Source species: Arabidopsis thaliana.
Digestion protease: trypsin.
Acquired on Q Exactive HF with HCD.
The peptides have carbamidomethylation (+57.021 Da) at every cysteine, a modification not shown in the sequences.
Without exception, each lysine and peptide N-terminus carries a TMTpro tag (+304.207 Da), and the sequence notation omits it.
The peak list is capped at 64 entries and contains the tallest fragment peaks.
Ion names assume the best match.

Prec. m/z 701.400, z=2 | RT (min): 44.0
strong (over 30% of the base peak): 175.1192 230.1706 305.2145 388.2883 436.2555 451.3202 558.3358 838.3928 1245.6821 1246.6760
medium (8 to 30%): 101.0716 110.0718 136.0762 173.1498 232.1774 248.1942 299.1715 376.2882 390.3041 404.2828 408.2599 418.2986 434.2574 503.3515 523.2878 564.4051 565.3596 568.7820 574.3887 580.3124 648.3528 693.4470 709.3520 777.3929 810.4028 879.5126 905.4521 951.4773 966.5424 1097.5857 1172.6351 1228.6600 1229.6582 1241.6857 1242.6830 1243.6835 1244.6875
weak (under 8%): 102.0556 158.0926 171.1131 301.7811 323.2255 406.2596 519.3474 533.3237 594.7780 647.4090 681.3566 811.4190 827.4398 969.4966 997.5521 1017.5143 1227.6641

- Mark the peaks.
  - y1 +K, 451.3202
- y2 +L, 564.4051
- y3 +E, 693.4470
- y5 +GE, 879.5126
- y6 +S, 966.5424
- b1 +M, 436.2555
- b2 +S, 523.2878
- b3 +G, 580.3124
- b4 +E, 709.3520
- b5 +E, 838.3928
- b6 +L, 951.4773
- a1, 408.2599
- a4, 681.3566
- a5, 810.4028
- immonium E, 102.0556
- tag ion, 305.2145

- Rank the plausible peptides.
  {"MSGEELK": "99%"}

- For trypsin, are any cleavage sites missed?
  Zero missed sites.

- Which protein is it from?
  PsbP domain-containing protein 5, chloroplastic (PPD5, P82715), residues 85 to 91 (shared; other genes: 1).

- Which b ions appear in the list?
  b1, b2, b3, b4, b5 and b6.

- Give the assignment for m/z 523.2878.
  At m/z 523.2878 the ion is b2, which denotes the first 2 residues (MS), charge 1+.